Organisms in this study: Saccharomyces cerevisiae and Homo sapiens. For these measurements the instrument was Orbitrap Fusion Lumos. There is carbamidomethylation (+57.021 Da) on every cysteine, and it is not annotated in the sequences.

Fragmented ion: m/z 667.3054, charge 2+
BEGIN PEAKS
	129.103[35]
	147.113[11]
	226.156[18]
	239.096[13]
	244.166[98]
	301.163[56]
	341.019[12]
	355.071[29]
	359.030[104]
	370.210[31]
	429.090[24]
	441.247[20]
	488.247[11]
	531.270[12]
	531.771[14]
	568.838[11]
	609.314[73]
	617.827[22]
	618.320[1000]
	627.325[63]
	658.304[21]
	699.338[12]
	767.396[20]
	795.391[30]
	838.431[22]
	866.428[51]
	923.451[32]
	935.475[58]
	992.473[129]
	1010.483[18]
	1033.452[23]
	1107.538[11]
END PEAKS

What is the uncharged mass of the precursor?
1332.596 Da [(m/z − 1.00728) × 2].

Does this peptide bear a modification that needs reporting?
Yes. Modification(s): phosphorylation on S11.

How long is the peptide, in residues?
13 amino acid residues.

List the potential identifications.
#1 GSRPGPGWAGS[Phospho]PK: 0.99

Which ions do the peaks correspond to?
y1 = 147.113, y2 = 244.166, y10 = 1033.452, b3 = 301.163, b7 = 609.314, b8 = 795.391, b9 = 866.428, b10 = 923.451, y1-H2O = 129.103, y2-H2O = 226.156, y4-H3PO4 = 370.210, y5-H3PO4 = 441.247, y6-H3PO4 = 627.325, y9-H3PO4 = 838.431, y10-H3PO4 = 935.475, b11-H3PO4 = 992.473, a8 = 767.396, prec-H3PO4²⁺ = 618.320, prec-H2O²⁺ = 658.304